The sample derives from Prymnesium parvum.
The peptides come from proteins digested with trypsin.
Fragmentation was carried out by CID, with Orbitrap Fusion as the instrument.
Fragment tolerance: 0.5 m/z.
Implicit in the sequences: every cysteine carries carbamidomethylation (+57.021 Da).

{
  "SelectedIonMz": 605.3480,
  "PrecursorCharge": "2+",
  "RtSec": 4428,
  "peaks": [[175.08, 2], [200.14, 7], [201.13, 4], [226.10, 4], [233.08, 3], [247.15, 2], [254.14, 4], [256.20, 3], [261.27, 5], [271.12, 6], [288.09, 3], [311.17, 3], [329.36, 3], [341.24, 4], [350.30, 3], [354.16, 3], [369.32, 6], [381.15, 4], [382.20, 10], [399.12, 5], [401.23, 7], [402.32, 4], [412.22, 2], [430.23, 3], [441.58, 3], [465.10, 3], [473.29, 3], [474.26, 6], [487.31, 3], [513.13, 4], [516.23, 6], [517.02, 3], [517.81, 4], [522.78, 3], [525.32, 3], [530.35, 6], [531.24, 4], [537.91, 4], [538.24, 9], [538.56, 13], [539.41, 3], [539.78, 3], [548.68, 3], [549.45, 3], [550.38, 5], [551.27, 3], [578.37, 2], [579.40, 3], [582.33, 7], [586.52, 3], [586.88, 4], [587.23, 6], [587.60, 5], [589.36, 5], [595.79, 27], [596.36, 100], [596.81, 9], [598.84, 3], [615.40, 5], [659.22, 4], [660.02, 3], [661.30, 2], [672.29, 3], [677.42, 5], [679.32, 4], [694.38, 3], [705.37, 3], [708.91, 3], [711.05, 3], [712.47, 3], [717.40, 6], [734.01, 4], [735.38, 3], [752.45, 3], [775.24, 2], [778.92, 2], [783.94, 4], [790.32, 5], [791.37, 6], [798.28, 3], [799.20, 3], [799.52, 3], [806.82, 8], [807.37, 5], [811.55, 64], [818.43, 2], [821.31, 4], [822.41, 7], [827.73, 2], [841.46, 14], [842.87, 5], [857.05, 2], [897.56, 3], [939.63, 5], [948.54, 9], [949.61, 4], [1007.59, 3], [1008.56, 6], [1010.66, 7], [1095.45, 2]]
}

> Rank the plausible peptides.
1) QAAQPVVDLIR | 0.99

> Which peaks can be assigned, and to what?
596.36 → precursor-H2O++
811.55 → y7
382.20 → b4-NH3
1010.66 → y9
200.14 → b2
401.23 → y3
516.23 → y4
615.40 → y5
939.63 → y8
677.42 → b7-NH3
254.14 → b3-NH3
381.15 → b4-H2O
288.09 → y2
694.38 → b7
175.08 → y1
578.37 → b6-NH3

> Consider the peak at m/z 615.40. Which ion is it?
Assignment for m/z 615.40: y5, i.e. the last 5 residues (VDLIR), charge 1+.